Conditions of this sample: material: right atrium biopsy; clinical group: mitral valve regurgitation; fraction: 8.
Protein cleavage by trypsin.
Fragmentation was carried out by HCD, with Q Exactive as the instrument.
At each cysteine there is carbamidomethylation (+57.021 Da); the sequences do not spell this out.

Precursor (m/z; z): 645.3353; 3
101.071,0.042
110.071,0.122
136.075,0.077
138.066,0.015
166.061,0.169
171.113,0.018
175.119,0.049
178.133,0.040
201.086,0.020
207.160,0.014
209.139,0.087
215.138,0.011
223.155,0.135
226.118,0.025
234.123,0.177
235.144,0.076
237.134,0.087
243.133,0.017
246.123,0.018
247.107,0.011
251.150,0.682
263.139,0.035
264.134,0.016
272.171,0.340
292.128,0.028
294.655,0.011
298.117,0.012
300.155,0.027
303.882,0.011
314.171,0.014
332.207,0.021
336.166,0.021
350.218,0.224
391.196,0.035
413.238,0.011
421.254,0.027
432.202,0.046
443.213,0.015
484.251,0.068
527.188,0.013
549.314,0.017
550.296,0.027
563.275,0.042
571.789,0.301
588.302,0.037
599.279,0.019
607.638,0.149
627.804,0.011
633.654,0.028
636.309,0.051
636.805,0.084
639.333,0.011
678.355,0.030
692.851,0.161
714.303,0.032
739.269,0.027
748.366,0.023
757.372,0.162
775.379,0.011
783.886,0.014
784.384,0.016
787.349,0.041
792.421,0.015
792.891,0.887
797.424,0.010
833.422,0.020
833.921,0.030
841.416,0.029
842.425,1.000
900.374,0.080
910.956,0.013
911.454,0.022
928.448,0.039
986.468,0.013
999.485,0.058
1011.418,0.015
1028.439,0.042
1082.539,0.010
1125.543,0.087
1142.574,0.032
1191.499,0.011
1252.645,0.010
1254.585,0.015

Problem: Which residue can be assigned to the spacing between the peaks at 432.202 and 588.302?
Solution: Taking the difference yields 156.100, in agreement with arginine (R), residue mass 156.101.

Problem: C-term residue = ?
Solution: It is arginine (R).

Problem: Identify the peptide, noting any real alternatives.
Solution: LHVAELEPQISERPCR
Estimated confidence: 99%

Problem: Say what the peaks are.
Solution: 101.071 is Imm-Q | 110.071 is Imm-H | 171.113 is int. VA | 175.119 is y1 | 201.086 is int. AE | 209.139 is int. HV-CO | 215.138 is int. EL-CO | 223.155 is a2 | 226.118 is int. PQ | 237.134 is int. HV | 243.133 is int. EL | 251.150 is b2 | 294.655 is y4^2 | 300.155 is int. VAE | 314.171 is int. AEL | 332.207 is b3-H2O | 350.218 is b3 | 413.238 is int. VAEL | 421.254 is b4 | 432.202 is y3 | 443.213 is int. AELE | 550.296 is b5 | 563.275 is y9-NH3^2 | 571.789 is y9^2 | 588.302 is y4 | 607.638 is y15^3 | 636.309 is y10^2 | 639.333 is p-H2O^3 | 692.851 is y11^2 | 748.366 is y12-H2O^2 | 757.372 is y12^2 | 783.886 is y13-H2O^2 | 784.384 is y13-NH3^2 | 787.349 is y6-NH3 | 792.421 is b7 | 792.891 is y13^2 | 833.422 is y14-H2O^2 | 833.921 is y14-H2O^2 M+1 | 842.425 is y14^2 | 910.956 is y15^2 | 911.454 is y15^2 M+1 | 1125.543 is y9-NH3 | 1142.574 is y9 | 1254.585 is y10-NH3
Probably co-isolated: VYQWDDPDPR/2 at m/z 645.79, with 263.139 is b2 | 272.171 is y2 | 391.196 is b3 | 484.251 is y4 | 599.279 is y5 | 714.303 is y6 | 1028.439 is y8 | 1191.499 is y9